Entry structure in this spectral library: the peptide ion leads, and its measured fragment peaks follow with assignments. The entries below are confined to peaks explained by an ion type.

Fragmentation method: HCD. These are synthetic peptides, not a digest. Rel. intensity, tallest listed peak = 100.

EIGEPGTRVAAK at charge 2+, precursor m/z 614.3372
129.102, 3 y1-H2O
147.113, 3 y1
187.071, 8 internal GE
215.139, 8 a2
218.150, 2 y2
225.124, 2 b2-H2O
243.134, 6 b2
282.146, 1 b3-H2O
289.186, 1 y3
300.154, 2 b3
400.242, 7 y8^2+
401.201, 2 a4
411.186, 3 b4-H2O
429.198, 12 b4
493.275, 10 y10^2+
549.817, 10 y11^2+
605.335, 100 precursor-H2O^2+
702.422, 1 y7
781.464, 1 y8-H2O
799.479, 30 y8
985.543, 7 y10
1010.528, 2 b10
1081.568, 3 b11
Confidence: 0.99